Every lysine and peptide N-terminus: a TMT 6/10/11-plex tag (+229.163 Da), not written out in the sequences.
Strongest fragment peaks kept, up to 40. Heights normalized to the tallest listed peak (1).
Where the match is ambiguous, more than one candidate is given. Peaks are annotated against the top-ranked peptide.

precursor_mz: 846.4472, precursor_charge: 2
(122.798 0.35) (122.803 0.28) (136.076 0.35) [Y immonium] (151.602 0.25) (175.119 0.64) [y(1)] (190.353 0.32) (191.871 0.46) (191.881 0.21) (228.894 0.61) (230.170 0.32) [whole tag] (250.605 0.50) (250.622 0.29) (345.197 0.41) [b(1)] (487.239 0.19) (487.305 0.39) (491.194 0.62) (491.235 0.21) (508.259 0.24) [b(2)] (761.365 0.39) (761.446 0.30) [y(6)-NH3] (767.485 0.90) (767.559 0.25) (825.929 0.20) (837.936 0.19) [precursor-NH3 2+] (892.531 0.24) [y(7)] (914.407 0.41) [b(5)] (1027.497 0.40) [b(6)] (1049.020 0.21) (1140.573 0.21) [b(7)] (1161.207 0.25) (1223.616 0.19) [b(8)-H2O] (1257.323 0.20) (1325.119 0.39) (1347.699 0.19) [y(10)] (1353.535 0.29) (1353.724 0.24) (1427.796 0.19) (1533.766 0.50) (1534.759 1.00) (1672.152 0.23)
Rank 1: DYYENLLTYLR
Certainty: 0.99
Mods: only the fixed ones | Backbone bonds with an ion: 7 of 10 | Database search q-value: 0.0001 | Order not fixed by the main ion series: Y3-E4, T8-L10

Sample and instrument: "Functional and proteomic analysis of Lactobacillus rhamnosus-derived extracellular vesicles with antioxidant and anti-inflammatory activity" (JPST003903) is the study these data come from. Species of origin: Lacticaseibacillus rhamnosus. Sample conditions: strain: BS-Pro-8 (KCTC 15876BP); material: bacterial vesicles (extracellular vesicles and cell-derived vesicles, pooled); method: TMT 6-plex, nano-LC C18, Orbitrap Exploris 480; tmt channels: extracellular vesicles and cell-derived vesicles. Protein cleavage by trypsin. Ion dissociation was performed by HCD.